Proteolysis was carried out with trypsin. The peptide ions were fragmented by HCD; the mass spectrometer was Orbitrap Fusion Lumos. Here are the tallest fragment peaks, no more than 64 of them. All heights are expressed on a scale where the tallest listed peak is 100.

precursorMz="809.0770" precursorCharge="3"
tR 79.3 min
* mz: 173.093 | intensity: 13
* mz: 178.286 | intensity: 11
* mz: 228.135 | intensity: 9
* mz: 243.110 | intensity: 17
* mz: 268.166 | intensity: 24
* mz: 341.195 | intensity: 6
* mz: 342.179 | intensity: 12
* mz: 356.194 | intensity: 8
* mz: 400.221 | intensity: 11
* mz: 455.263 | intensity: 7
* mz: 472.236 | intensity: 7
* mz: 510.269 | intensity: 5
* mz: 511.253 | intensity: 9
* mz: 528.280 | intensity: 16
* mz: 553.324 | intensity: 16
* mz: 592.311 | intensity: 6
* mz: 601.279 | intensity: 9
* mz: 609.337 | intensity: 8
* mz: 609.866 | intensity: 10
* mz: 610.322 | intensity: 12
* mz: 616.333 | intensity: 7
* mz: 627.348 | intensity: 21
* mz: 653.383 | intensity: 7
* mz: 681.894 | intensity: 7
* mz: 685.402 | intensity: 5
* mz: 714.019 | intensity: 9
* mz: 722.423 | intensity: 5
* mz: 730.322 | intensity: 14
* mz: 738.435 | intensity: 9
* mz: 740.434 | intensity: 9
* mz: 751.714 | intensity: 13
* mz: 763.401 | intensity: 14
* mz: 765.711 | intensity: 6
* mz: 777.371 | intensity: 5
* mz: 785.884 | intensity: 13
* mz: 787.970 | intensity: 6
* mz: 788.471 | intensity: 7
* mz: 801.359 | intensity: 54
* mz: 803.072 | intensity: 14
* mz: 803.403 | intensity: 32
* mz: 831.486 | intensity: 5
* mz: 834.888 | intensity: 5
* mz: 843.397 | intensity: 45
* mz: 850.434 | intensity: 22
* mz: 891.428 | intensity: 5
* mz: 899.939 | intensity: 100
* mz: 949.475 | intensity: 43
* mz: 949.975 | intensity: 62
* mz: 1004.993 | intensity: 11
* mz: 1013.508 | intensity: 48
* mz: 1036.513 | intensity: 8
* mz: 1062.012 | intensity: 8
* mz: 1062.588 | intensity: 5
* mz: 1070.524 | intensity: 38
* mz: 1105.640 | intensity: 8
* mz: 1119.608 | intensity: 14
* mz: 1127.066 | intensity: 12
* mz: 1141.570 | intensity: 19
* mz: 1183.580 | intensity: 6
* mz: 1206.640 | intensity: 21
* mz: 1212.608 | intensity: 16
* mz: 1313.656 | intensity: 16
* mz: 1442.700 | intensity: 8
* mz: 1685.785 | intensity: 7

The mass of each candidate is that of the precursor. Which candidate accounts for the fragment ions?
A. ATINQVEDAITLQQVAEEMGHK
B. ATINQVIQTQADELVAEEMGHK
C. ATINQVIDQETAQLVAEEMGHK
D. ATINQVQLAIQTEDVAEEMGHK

The answer is ATINQVIDQETAQLVAEEMGHK, option C. Totals of matched b and y ions: 14 for A, 17 for B, 22 for C and 14 for D.

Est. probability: 99%
Fragment assignments: y(3) (341.20), y(4) (472.24), y(5) (601.28), y(6) (730.32), y(7) (801.36), y(9) (1013.51), y(10) (1141.57), y(11) (1212.61), y(12) (1313.66), y(13) (1442.70), y(14)²⁺ (785.88), y(15) (1685.79), y(15)²⁺ (843.40), y(16)²⁺ (899.94), y(17)²⁺ (949.48), y(19)²⁺ (1070.52), y(19)³⁺ (714.02), y(20)²⁺ (1127.07), y(20)³⁺ (751.71), b(2) (173.09), b(4) (400.22), b(5) (528.28), b(6) (627.35), b(7) (740.43), y(14)-NH3²⁺ (777.37), y(15)-NH3²⁺ (834.89), y(16)-NH3²⁺ (891.43), y(18)-NH3²⁺ (1004.99), y(19)-NH3²⁺ (1062.01), b(3)-H2O (268.17), b(5)-H2O (510.27), b(5)-NH3 (511.25), b(6)-H2O (609.34), b(6)-NH3 (610.32), b(7)-H2O (722.42), parent-H2O³⁺ (803.07), parent-NH3³⁺ (803.40), int. IN (228.14), int. NQ (243.11), int. NQV (342.18), int. INQ (356.19), int. INQV (455.26), y(17)²⁺ isotope (949.98)